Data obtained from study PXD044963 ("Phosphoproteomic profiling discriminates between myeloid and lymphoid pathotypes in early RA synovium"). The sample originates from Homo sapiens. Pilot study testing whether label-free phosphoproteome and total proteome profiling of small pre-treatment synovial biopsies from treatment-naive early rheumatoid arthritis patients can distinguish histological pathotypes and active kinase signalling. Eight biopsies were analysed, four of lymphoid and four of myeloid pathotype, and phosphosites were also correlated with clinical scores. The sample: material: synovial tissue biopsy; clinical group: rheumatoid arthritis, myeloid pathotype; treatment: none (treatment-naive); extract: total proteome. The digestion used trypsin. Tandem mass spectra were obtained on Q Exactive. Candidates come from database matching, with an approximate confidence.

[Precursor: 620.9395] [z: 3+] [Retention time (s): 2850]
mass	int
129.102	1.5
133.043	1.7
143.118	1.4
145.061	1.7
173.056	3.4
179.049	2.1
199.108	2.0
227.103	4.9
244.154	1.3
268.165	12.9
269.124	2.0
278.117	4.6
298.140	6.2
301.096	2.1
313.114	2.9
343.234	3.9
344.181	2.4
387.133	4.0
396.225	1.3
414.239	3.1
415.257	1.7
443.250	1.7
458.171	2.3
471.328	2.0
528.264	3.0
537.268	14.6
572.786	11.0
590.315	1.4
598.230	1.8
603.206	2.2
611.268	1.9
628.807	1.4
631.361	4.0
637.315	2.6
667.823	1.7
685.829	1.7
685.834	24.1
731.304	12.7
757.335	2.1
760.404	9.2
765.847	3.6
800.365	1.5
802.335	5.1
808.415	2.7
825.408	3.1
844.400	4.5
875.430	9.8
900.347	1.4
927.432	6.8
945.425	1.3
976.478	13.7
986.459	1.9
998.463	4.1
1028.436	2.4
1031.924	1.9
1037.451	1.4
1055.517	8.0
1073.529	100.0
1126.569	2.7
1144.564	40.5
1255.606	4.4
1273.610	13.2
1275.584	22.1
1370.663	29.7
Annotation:
ion	m/z
y9	1073.529
y10	1144.564
y12	1370.663
y12^2	685.834
y9^2	537.268
y8	976.478
y11	1273.610
int. PTDEC(+57.02)K	731.304
y10^2	572.786
y7	875.430
y6	760.404
y9-H2O	1055.517
int. PEA	298.140
int. PE	227.103
y11-H2O	1255.606
y5	631.361
int. C(+57.02)PE	387.133
y3	343.234
y13^2	765.847
b1	173.056
y9-H2O^2	528.264
b3-H2O	313.114
int. C(+57.02)PEA	458.171
int. PTDEC(+57.02)	603.206
y13-NH3^2	757.335
y4	471.328
int. PT	199.108
int. PEAPTD	611.268
Imm-C(cam)	133.043
a1	145.061
y1-H2O	129.102
Leading candidate: (+43.01)-EGTC(+57.02)PEAPTDEC(+57.02)KPVK [very likely]
Chemical formula: C75H121N21O30S2 | Mass error: -3.4 ppm | Cleavages seen: 12 of 15 | Measured neutral mass: 1859.797 Da | Order not shown by the fragments: G2-T3, P14-K16